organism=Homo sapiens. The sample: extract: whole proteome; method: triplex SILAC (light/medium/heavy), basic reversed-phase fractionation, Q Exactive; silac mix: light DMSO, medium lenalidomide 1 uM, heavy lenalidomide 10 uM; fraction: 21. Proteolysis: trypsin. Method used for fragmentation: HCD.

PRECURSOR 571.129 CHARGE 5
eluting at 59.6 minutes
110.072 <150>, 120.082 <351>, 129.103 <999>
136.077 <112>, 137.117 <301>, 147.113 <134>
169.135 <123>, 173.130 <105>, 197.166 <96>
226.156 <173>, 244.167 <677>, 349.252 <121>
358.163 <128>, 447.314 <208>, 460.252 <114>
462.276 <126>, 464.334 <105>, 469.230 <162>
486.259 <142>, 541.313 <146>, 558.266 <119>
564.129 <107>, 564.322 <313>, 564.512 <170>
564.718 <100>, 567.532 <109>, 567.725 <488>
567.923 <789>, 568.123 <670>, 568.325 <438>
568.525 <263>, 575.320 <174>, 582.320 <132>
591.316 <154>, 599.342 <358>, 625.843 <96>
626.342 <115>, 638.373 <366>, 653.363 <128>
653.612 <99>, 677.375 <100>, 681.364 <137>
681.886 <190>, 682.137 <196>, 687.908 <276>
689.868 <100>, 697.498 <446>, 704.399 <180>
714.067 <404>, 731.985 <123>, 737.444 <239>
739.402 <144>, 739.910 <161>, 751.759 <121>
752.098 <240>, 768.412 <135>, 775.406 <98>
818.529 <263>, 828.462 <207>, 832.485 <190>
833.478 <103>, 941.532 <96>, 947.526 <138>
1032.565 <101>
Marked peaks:
147.113: y1
244.167: y2
462.276: y4
591.316: y5
704.399: y6
832.485: y7
947.526: y8
638.373: y11(2+)
687.908: y12(2+)
737.444: y13(2+)
568.325: y15(3+)
714.067: y19(3+)
751.759: y20(3+)
486.259: b4
599.342: b5
575.320: b10(2+)
625.843: b11(2+)
689.868: b12(2+)
460.252: b12(3+)
739.402: b13(2+)
129.103: y1-H2O
226.156: y2-H2O
469.230: b4-NH3
582.320: b5-NH3
681.364: b12-NH3(2+)
567.532: parent-H2O(5+)
567.725: parent-NH3(5+)
358.163: internal LDE
110.072: imm(H)
120.082: imm(F)
567.923: parent-NH3(5+) iso1
568.123: parent-NH3(5+) iso2
626.342: b11(2+) iso1
752.098: y20(3+) iso1
Possible identities: {"KLDELLGKDHTQVVSLKDKLEFAPK": "99%"}
Modifications: none
Molecular formula: C129H215N33O39
Share of listed intensity explained: 66%
Bond coverage: 15 of 24
Order not shown by the fragments: K1-E4, G7-H10, S15-K17, F22-A23